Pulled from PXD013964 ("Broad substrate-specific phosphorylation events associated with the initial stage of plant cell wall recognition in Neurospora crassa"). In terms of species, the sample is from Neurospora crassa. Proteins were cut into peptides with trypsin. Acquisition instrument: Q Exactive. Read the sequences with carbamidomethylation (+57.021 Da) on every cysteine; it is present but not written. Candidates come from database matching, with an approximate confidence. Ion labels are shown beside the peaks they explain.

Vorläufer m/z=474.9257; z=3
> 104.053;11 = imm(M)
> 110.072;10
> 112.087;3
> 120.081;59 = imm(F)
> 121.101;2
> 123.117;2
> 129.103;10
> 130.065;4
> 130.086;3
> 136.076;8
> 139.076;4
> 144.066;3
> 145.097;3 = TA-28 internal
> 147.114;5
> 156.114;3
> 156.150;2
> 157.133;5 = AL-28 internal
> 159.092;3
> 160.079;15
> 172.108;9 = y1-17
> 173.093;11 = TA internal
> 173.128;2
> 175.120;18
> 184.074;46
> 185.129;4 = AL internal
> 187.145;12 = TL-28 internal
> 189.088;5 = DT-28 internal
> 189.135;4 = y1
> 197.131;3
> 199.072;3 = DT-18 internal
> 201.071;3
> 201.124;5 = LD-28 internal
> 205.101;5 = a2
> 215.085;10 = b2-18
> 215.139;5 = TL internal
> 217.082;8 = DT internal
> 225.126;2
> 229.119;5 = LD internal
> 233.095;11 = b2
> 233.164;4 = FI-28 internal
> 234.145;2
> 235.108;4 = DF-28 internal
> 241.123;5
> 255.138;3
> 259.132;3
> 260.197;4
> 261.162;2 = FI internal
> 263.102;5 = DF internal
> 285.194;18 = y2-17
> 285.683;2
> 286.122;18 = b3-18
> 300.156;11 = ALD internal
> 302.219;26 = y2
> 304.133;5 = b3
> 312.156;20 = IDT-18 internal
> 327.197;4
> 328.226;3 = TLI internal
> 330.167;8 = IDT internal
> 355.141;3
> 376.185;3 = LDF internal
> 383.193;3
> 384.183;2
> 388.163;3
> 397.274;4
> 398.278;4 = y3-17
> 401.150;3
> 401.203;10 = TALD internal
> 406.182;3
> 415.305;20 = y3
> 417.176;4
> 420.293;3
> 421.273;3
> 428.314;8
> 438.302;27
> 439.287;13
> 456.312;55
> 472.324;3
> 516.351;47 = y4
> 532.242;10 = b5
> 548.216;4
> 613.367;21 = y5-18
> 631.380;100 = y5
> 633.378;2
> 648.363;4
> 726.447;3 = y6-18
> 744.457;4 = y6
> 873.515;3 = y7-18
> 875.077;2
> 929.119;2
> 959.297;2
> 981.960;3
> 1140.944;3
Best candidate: MTALDFIDTLIR[+14.0157]
Certainty: 0.90
PTMs: methylation on R12
Bonds covered: 9 of 11
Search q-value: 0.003
Protein: Elongation factor 3 (NCU07922, Q7S9Z6)
Residues: 153-164
Taxon: Neurospora crassa
Stretches of unproven order: M1-T2, L4-D5